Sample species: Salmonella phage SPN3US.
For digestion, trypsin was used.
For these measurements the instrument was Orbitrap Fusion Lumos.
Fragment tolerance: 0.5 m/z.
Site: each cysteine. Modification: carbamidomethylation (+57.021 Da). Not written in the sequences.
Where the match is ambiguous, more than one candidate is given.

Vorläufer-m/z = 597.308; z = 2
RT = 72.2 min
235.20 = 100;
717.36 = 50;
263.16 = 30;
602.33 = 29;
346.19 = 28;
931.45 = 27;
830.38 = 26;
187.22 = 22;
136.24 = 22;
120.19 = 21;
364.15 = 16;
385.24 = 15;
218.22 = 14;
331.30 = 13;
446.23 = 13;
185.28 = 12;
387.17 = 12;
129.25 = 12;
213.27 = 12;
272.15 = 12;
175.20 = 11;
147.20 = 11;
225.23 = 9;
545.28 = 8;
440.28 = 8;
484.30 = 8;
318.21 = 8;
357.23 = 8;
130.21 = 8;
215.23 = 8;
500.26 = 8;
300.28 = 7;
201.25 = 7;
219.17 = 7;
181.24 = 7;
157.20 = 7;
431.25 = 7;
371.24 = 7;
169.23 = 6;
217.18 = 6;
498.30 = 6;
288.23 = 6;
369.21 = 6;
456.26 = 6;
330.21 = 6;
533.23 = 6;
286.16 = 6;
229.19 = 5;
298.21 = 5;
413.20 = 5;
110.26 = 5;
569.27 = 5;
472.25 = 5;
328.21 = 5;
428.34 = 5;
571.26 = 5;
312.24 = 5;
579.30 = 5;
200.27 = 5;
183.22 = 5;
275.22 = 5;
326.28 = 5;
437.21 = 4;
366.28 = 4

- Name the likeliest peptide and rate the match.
  DFTLDGVDLAK, probability 0.99

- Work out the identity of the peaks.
  147.20 y1 | 218.22 y2 | 331.30 y3 | 446.23 y4 | 545.28 y5 | 602.33 y6 | 717.36 y7 | 830.38 y8 | 931.45 y9 | 263.16 b2 | 364.15 b3 | 346.19 b3-H2O | 235.20 a2 | 120.19 immonium F

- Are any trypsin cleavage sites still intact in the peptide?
  No missed sites.

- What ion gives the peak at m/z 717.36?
  Assignment for m/z 717.36: y7, i.e. the last 7 residues (DGVDLAK), charge 1+.

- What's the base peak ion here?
  The ion at m/z 235.20 is a2, corresponding to the first 2 residues (DF), charge 1+, minus CO.